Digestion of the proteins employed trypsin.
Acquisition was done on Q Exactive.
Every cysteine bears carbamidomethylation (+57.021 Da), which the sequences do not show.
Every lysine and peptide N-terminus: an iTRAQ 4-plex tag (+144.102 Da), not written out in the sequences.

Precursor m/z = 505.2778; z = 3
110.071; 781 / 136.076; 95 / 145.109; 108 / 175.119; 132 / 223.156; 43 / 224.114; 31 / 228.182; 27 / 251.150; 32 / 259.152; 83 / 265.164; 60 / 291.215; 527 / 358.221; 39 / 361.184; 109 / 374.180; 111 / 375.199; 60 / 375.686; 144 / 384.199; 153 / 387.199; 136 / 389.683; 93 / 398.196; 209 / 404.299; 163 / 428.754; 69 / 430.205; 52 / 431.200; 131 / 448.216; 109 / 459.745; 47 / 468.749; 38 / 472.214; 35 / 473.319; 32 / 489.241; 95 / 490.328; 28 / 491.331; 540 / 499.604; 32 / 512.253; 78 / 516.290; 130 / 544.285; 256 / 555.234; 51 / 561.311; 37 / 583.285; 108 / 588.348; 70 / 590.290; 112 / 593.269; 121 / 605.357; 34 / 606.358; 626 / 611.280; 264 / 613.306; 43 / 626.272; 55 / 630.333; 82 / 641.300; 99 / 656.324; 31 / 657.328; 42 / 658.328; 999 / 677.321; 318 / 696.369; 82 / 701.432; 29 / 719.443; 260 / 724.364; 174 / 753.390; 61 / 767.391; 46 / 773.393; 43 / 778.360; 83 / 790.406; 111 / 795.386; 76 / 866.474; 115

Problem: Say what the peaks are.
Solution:
| m/z | ion |
|---|---|
| 110.071 | immonium H |
| 145.109 | cleaved tag |
| 223.156 | internal HL-CO |
| 251.150 | internal HL |
| 259.152 | b1 |
| 291.215 | y1 |
| 374.180 | b2 |
| 389.683 | b6-NH3 2+ |
| 398.196 | b6 2+ |
| 404.299 | y2 |
| 428.754 | y6 2+ |
| 431.200 | b3 |
| 473.319 | y3-H2O |
| 491.331 | y3 |
| 499.604 | precursor-NH3 3+ |
| 512.253 | b8 2+ |
| 516.290 | a4 |
| 544.285 | b4 |
| 588.348 | y4-H2O |
| 606.358 | y4 |
| 630.333 | a5 |
| 641.300 | b5-NH3 |
| 658.328 | b5 |
| 701.432 | y5-H2O |
| 719.443 | y5 |
| 767.391 | a6 |
| 778.360 | b6-NH3 |
| 795.386 | b6 |

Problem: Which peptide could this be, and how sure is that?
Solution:
1. NDGLNHLDSLK (confidence 0.99)

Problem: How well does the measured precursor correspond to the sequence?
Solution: m/z (calc) = 505.2786; error = -1.6 ppm.

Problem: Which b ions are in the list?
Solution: b1, b2, b3, b4, b5, b6 and b8.